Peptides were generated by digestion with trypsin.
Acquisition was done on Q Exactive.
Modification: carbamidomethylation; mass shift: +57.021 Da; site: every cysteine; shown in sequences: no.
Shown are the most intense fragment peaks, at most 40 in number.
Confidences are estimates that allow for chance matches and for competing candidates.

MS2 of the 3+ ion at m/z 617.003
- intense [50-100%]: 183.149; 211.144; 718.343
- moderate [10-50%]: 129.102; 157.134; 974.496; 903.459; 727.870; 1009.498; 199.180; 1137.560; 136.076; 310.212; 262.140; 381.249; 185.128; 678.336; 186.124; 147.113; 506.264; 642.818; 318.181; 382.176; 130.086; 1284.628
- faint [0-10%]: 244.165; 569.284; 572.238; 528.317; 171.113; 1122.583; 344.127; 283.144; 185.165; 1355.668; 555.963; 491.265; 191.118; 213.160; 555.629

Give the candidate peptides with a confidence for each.
LAPIVAFYAGKPDMLDK - 99%

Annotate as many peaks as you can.
y1-18 (129.102), y1-17 (130.086), imm Y (136.076), y1 (147.113), a2 (157.134), VA internal (171.113), PI-28 internal (183.149), b2 (185.128), IV-28 internal (185.165), GK internal (186.124), PI internal (211.144), IV internal (213.160), y2 (262.140), PIV internal (310.212), VAF internal (318.181), PDM internal (344.127), APIV internal (381.249), AFY internal (382.176), y4 (506.264), PIVAF internal (528.317), y15^3 (555.629), y15^3 isotope (555.963), y10^2 (569.284), PDMLD internal (572.238), y11^2 (642.818), y12^2 (678.336), y6 (718.343), y13^2 (727.870), y8 (903.459), y9 (974.496), y10 (1137.560), y11 (1284.628), y12 (1355.668)